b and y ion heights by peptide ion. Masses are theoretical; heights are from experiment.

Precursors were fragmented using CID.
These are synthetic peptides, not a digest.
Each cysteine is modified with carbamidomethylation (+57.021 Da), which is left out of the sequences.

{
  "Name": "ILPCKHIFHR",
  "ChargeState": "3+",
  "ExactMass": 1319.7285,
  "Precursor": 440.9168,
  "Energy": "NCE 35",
  "msms": [[156.593, 1, "y2++"], [175.119, 9, "y1+"], [227.175, 152, "b2+"], [230.127, 2, "y3++"], [286.669, 15, "y4++"], [312.178, 5, "y2+"], [324.228, 1, "b3+"], [355.198, 12, "y5++"], [375.210, 8, "b6++"], [419.246, 8, "y6++"], [431.752, 47, "b7++"], [459.246, 21, "y3+"], [484.259, 1, "b4+"], [499.261, 9, "y7++"], [505.286, 20, "b8++"], [547.787, 999, "y8++"], [572.330, 8, "y4+"], [573.816, 22, "b9++"], [604.329, 35, "y9++"], [612.354, 14, "b5+"], [709.389, 10, "y5+"], [749.413, 3, "b6+"], [837.484, 2, "y6+"]]
}

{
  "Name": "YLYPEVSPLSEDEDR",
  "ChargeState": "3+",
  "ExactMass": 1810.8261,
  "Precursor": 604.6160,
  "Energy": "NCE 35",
  "msms": [[175.119, 9, "y1+"], [210.098, 1, "y3++"], [277.155, 323, "b2+"], [290.146, 13, "y2+"], [332.133, 2, "y5++"], [375.649, 20, "y6++"], [419.188, 20, "y3+"], [432.191, 5, "y7++"], [440.218, 350, "b3+"], [480.717, 196, "y8++"], [524.233, 184, "y9++"], [534.215, 37, "y4+"], [537.271, 41, "b4+"], [573.767, 61, "y10++"], [638.289, 19, "y11++"], [663.258, 29, "y5+"], [666.313, 45, "b5+"], [686.815, 999, "y12++"], [750.290, 45, "y6+"], [765.382, 150, "b6+"], [768.347, 947, "y13++"], [824.889, 31, "y14++"], [852.414, 114, "b7+"], [863.374, 22, "y7+"], [949.467, 5, "b8+"], [960.427, 33, "y8+"], [1047.459, 12, "y9+"], [1062.551, 11, "b9+"], [1146.527, 3, "y10+"], [1149.583, 2, "b10+"], [1275.570, 1, "y11+"]]
}

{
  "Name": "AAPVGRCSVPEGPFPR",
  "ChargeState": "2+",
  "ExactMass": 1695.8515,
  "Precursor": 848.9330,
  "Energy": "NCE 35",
  "msms": [[240.134, 1, "b3+"], [272.172, 25, "y2+"], [339.203, 3, "b4+"], [396.224, 7, "b5+"], [400.198, 2, "b8++"], [419.240, 9, "y3+"], [493.259, 2, "y9++"], [498.258, 7, "b10++"], [516.293, 37, "y4+"], [552.325, 48, "b6+"], [573.274, 975, "y10++"], [573.314, 975, "y5+"], [591.290, 6, "b12++"], [639.817, 10, "b13++"], [651.325, 21, "y11++"], [679.835, 27, "y12++"], [702.357, 47, "y6+"], [712.356, 35, "b7+"], [713.351, 19, "b14++"], [729.370, 23, "y13++"], [777.896, 134, "y14++"], [799.388, 456, "b8+"], [799.410, 456, "y7+"], [813.414, 49, "y15++"], [898.456, 290, "b9+"], [898.478, 290, "y8+"], [985.510, 100, "y9+"], [995.509, 26, "b10+"], [1124.552, 999, "b11+"], [1145.541, 140, "y10+"], [1181.573, 62, "b12+"], [1278.626, 2, "b13+"], [1301.642, 1, "y11+"], [1358.663, 6, "y12+"], [1425.694, 98, "b14+"], [1457.732, 2, "y13+"], [1522.747, 19, "b15+"], [1554.785, 1, "y14+"]]
}

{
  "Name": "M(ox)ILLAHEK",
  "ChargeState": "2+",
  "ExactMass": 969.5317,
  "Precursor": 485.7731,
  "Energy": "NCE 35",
  "msms": [[147.113, 11, "y1+"], [261.127, 216, "b2+"], [276.155, 89, "y2+"], [299.171, 3, "y5++"], [348.199, 4, "b6++"], [355.713, 62, "y6++"], [374.211, 435, "b3+"], [412.255, 6, "y7++"], [413.214, 132, "y3+"], [487.295, 1, "b4+"], [558.332, 37, "b5+"], [597.336, 528, "y5+"], [695.391, 95, "b6+"], [710.420, 999, "y6+"], [823.504, 44, "y7+"], [824.433, 114, "b7+"]]
}

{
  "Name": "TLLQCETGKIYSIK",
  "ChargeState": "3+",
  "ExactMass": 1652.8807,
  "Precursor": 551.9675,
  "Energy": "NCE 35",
  "msms": [[174.118, 1, "y3++"], [215.139, 68, "b2+"], [260.197, 1, "y2+"], [312.192, 2, "y5++"], [328.223, 11, "b3+"], [347.229, 1, "y3+"], [376.239, 2, "y6++"], [404.750, 5, "y7++"], [455.274, 8, "y8++"], [456.282, 6, "b4+"], [510.292, 3, "y4+"], [516.263, 3, "b9++"], [519.795, 3, "y9++"], [572.805, 1, "b10++"], [599.810, 42, "y10++"], [616.312, 2, "b5+"], [623.376, 3, "y5+"], [654.337, 1, "b11++"], [663.840, 162, "y11++"], [697.853, 2, "b12++"], [720.382, 999, "y12++"], [745.355, 2, "b6+"], [754.395, 1, "b13++"], [776.924, 14, "y13++"], [808.493, 1, "y7+"], [846.403, 1, "b7+"], [903.424, 1, "b8+"], [1031.519, 1, "b9+"], [1307.666, 1, "b11+"]]
}

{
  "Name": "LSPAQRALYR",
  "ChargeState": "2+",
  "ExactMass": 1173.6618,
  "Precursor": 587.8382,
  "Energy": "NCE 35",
  "msms": [[175.119, 219, "y1+"], [201.123, 56, "b2+"], [298.176, 13, "b3+"], [327.190, 2, "b6++"], [338.182, 139, "y2+"], [339.706, 29, "y5++"], [369.213, 16, "b4+"], [403.735, 15, "y6++"], [419.251, 11, "b8++"], [439.254, 29, "y7++"], [451.266, 110, "y3+"], [487.780, 999, "y8++"], [497.272, 28, "b5+"], [500.782, 19, "b9++"], [522.303, 675, "y4+"], [531.296, 258, "y9++"], [653.373, 107, "b6+"], [678.405, 34, "y5+"], [724.410, 82, "b7+"], [806.463, 28, "y6+"], [837.494, 173, "b8+"], [877.500, 14, "y7+"], [974.553, 54, "y8+"], [1000.557, 655, "b9+"], [1061.585, 2, "y9+"]]
}

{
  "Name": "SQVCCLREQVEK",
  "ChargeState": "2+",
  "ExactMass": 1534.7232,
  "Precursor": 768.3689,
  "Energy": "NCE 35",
  "msms": [[216.098, 23, "b2+"], [276.155, 146, "y2+"], [315.166, 77, "b3+"], [375.224, 121, "y3+"], [451.259, 30, "y7++"], [475.197, 60, "b4+"], [503.282, 116, "y4+"], [517.231, 49, "b8++"], [531.274, 41, "y8++"], [581.261, 223, "b9++"], [611.289, 302, "y9++"], [630.795, 86, "b10++"], [632.325, 166, "y5+"], [635.228, 18, "b5+"], [660.824, 766, "y10++"], [695.316, 113, "b11++"], [724.853, 130, "y11++"], [748.312, 46, "b6+"], [788.426, 281, "y6+"], [901.510, 125, "y7+"], [904.413, 295, "b7+"], [1033.455, 422, "b8+"], [1061.541, 262, "y8+"], [1161.514, 387, "b9+"], [1221.571, 398, "y9+"], [1260.582, 999, "b10+"], [1320.640, 245, "y10+"], [1389.625, 686, "b11+"]]
}

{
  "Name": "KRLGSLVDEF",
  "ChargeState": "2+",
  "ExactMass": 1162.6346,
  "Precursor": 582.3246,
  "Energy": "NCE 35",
  "msms": [[166.086, 29, "y1+"], [271.674, 1, "b5++"], [285.203, 39, "b2+"], [295.129, 76, "y2+"], [328.216, 35, "b6++"], [377.750, 100, "b7++"], [398.287, 22, "b3+"], [410.156, 59, "y3+"], [435.264, 520, "b8++"], [455.309, 29, "b4+"], [499.785, 999, "b9++"], [509.224, 333, "y4+"], [518.277, 10, "y9++"], [542.341, 32, "b5+"], [622.308, 12, "y5+"], [655.425, 149, "b6+"], [709.340, 10, "y6+"], [754.493, 503, "b7+"], [766.362, 35, "y7+"], [869.520, 671, "b8+"], [879.446, 42, "y8+"], [998.563, 101, "b9+"], [1035.547, 59, "y9+"]]
}

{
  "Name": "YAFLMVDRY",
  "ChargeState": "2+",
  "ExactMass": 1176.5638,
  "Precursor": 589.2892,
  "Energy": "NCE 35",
  "msms": [[182.081, 48, "y1+"], [235.108, 212, "b2+"], [276.642, 1, "y4++"], [338.182, 93, "y2+"], [342.163, 5, "y5++"], [382.176, 386, "b3+"], [398.705, 3, "y6++"], [453.209, 351, "y3+"], [472.239, 216, "y7++"], [495.260, 287, "b4+"], [498.752, 196, "b8++"], [507.758, 17, "y8++"], [552.278, 616, "y4+"], [626.301, 277, "b5+"], [683.318, 999, "y5+"], [725.369, 193, "b6+"], [796.402, 460, "y6+"], [840.396, 38, "b7+"], [943.471, 490, "y7+"], [996.497, 246, "b8+"], [1014.508, 35, "y8+"]]
}